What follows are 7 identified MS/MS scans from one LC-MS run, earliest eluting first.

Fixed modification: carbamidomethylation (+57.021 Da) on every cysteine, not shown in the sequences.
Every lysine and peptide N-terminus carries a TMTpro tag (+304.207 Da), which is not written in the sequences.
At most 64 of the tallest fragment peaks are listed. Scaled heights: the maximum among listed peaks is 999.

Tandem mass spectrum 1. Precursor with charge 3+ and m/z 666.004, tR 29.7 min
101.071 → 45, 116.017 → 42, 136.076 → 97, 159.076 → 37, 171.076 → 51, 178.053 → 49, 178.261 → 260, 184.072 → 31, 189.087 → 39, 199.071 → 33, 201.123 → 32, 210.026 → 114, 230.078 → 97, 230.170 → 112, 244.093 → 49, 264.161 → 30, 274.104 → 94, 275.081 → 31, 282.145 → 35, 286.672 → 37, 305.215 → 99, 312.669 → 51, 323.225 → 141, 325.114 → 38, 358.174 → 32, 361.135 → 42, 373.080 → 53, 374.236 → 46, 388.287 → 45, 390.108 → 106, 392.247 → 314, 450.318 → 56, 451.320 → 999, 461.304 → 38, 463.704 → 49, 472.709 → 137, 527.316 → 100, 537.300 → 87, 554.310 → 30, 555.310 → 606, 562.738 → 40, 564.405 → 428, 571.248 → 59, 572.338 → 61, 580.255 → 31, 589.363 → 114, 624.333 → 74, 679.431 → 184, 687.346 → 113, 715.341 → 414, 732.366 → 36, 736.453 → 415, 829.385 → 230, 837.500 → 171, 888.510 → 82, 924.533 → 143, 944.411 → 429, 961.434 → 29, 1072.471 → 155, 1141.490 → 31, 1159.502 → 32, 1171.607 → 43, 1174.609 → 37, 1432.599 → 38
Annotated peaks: 451.320 (y1) | 555.310 (b2) | 944.411 (b5) | 564.405 (y2) | 736.453 (y4) | 715.341 (b3) | 392.247 (b1) | 829.385 (b4) | 679.431 (y3) | 837.500 (y5) | 1072.471 (b6) | 924.533 (y6) | 687.346 (a3) | 390.108 (internal-CND) | 527.316 (a2) | 305.215 (whole tag) | 230.078 (internal-ND) | 136.076 (immonium Y) | 274.104 (internal-TGD) | 537.300 (b2-H2O) | 171.076 (internal-ST-H2O) | 244.093 (internal-DQ) | 101.071 (immonium Q) | 361.135 (internal-STGD) | 189.087 (internal-ST) | 1432.599 (b10) | 159.076 (internal-TG) | 1159.502 (b7) | 275.081 (internal-CN) | 1141.490 (b7-H2O)
Best match: SYCNDQSTGDIK
Estimated confidence: 0.99
Calculated mass: 1994.9865 Da; Measured neutral mass: 1994.990 Da

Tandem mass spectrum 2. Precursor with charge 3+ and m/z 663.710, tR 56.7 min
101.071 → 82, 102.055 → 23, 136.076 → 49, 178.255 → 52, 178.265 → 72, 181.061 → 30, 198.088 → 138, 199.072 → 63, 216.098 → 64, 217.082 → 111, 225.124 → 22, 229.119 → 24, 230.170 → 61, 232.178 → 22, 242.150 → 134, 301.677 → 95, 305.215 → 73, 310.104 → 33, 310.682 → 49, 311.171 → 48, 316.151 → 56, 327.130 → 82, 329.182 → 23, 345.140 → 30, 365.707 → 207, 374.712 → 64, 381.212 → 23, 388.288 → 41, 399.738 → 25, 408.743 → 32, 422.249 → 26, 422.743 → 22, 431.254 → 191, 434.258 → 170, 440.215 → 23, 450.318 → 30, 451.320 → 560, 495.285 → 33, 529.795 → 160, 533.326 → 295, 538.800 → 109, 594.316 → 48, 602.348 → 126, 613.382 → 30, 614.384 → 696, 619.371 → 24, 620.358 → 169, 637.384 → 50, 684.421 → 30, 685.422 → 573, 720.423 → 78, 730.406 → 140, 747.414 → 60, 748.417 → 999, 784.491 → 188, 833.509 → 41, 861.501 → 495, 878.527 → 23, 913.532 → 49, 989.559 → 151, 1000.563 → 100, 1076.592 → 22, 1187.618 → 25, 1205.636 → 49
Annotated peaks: 748.417 (b4) | 614.384 (y2) | 685.422 (y3) | 451.320 (y1) | 861.501 (b5) | 533.326 (b2) | 784.491 (y4) | 434.258 (b1) | 620.358 (b3) | 989.559 (b6) | 730.406 (b4-H2O) | 198.088 (internal-SQ-H2O) | 242.150 (internal-QL) | 602.348 (b3-H2O) | 217.082 (internal-SE) | 1000.563 (y6) | 101.071 (immonium Q) | 327.130 (internal-QSE-H2O) | 720.423 (a4) | 305.215 (whole tag) | 216.098 (internal-SQ) | 199.072 (internal-SE-H2O) | 316.151 (internal-SEV) | 1205.636 (b8) | 913.532 (y5) | 136.076 (immonium Y) | 311.171 (internal-SQL-H2O) | 833.509 (a5) | 345.140 (internal-QSE) | 1187.618 (b8-H2O) | 229.119 (internal-EV) | 102.055 (immonium E) | 329.182 (internal-SQL) | 1076.592 (b7)
Best match: EVSQLQSEVAYK
Estimated confidence: 0.99
Calculated mass: 1988.1076 Da; Measured neutral mass: 1988.108 Da

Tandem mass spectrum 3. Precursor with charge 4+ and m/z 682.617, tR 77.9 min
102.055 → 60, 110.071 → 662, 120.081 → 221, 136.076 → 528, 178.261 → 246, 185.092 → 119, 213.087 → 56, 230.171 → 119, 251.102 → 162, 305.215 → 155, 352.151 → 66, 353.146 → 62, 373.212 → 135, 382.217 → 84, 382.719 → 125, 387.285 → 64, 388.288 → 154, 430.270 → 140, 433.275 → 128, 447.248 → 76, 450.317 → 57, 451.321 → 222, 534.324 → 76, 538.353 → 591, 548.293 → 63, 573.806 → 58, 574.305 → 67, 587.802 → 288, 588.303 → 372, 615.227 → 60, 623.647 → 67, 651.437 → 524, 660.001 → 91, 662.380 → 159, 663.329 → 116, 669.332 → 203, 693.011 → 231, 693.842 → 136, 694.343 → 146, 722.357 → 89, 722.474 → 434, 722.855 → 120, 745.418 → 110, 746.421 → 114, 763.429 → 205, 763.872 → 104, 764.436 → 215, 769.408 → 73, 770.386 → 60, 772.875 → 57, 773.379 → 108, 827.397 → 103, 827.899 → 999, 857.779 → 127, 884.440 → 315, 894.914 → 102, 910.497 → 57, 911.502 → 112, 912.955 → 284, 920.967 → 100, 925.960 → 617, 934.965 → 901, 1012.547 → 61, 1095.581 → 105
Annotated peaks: 827.899 (b12^2) | 934.965 (b14^2) | 110.071 (immonium H) | 925.960 (b14-H2O^2) | 538.353 (y2) | 651.437 (y3) | 722.474 (y4) | 884.440 (b13^2) | 693.011 (b16^3) | 451.321 (y1) | 120.081 (immonium F) | 669.332 (b15^3) | 305.215 (whole tag) | 430.270 (y5^2) | 769.408 (b4) | 770.386 (b11^2) | 102.055 (immonium E)
Best match: STFEEEGREVADITHALSK
Estimated confidence: 0.99
Calculated mass: 2726.4372 Da; Measured neutral mass: 2726.439 Da

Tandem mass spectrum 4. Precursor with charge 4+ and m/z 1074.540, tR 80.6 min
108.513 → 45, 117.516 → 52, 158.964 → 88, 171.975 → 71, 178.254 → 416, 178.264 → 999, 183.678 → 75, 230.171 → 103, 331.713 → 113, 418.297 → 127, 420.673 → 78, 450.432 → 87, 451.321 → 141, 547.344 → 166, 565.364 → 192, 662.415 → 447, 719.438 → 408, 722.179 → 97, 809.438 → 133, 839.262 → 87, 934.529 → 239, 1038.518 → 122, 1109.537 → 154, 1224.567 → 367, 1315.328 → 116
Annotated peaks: 662.415 (y4) | 719.438 (y5) | 1224.567 (b8) | 934.529 (y7) | 565.364 (y3) | 547.344 (b2) | 1109.537 (b7) | 451.321 (y1) | 809.438 (b4) | 418.297 (b1) | 1038.518 (b6) | 331.713 (y4^2)
Best match: IEFDNDADPMSESKEDQWMGVTVQSQGPGGK
Estimated confidence: 0.90
Calculated mass: 4294.0980 Da; Measured neutral mass: 4294.131 Da

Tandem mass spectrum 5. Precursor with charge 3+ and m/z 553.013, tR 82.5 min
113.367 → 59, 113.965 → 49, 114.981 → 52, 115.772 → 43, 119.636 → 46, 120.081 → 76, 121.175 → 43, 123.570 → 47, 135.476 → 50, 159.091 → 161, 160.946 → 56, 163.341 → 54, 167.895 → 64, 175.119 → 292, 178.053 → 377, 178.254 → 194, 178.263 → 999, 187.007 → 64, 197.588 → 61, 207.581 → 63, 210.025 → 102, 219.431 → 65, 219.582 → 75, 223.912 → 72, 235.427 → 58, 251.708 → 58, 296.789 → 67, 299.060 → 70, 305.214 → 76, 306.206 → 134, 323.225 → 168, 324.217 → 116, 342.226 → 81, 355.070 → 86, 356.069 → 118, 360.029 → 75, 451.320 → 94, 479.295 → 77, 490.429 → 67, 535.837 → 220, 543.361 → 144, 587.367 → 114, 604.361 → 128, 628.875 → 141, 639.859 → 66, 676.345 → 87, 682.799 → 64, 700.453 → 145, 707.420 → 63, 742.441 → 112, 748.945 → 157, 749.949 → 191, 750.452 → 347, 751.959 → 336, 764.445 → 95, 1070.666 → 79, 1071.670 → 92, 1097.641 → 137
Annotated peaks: 175.119 (y1) | 535.837 (b7^2) | 159.091 (immonium W) | 700.453 (y5) | 543.361 (b2-NH3) | 628.875 (b8^2) | 1097.641 (y9) | 587.367 (y4) | 1071.670 (b7 iso1) | 1070.666 (b7) | 479.295 (b6^2) | 305.214 (whole tag)
Best match: RVPNSVLWLLR
Estimated confidence: 0.98
Calculated mass: 1656.0160 Da; Measured neutral mass: 1656.017 Da

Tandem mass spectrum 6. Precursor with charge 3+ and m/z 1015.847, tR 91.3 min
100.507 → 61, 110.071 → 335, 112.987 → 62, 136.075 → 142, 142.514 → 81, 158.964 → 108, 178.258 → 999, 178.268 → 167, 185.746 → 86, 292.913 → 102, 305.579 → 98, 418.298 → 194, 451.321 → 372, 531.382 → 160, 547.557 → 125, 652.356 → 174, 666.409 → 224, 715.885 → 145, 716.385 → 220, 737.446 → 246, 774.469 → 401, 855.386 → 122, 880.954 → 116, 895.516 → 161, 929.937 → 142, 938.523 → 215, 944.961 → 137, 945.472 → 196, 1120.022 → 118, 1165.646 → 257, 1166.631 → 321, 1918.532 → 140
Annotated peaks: 774.469 (b4) | 451.321 (y1) | 110.071 (immonium H) | 1165.646 (b7) | 737.446 (y4) | 666.409 (y3) | 716.385 (b9^2 iso1) | 418.298 (b1) | 895.516 (y6) | 531.382 (b2) | 715.885 (b9^2) | 136.075 (immonium Y) | 944.961 (b13^2)
Best match: ILQDYVEHQVDDEMMSAASQK
Estimated confidence: 0.99
Calculated mass: 3044.5080 Da; Measured neutral mass: 3044.519 Da

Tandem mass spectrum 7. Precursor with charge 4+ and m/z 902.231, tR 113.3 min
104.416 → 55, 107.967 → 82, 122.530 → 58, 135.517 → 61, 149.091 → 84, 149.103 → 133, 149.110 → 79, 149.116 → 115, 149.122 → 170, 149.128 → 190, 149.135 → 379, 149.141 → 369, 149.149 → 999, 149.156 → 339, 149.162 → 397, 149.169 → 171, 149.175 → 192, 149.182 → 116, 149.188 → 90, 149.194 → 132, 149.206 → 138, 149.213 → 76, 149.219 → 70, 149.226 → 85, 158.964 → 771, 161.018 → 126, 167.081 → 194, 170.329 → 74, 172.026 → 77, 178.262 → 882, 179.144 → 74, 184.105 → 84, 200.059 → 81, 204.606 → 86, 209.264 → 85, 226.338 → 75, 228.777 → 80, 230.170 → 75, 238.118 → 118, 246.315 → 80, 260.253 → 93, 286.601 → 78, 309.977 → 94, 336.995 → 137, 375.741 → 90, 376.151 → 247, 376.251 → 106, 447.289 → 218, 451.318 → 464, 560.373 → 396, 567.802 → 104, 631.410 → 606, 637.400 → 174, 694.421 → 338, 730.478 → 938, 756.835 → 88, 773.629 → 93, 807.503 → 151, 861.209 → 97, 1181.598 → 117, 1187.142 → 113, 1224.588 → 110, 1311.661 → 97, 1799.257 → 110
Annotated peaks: 730.478 (b5) | 631.410 (b4) | 451.318 (y1) | 560.373 (b3) | 694.421 (y3) | 376.151 (internal-PYD) | 447.289 (b2) | 637.400 (y2) | 807.503 (y4) | 376.251 (b1)
Best match: AAIAVPSAPYDITCLESFRDSMVLGWK
Estimated confidence: 0.90
Calculated mass: 3604.8919 Da; Measured neutral mass: 3604.895 Da

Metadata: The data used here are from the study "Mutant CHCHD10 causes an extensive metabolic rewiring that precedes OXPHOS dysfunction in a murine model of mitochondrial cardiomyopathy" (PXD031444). The material is from Mus musculus. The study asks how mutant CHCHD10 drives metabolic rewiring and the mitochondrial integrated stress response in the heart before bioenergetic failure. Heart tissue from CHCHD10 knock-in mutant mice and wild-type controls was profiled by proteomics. Sample conditions: material: heart. Peptides were produced with trypsin as the protease. Mass spectrometer Orbitrap Fusion Lumos, fragmentation HCD.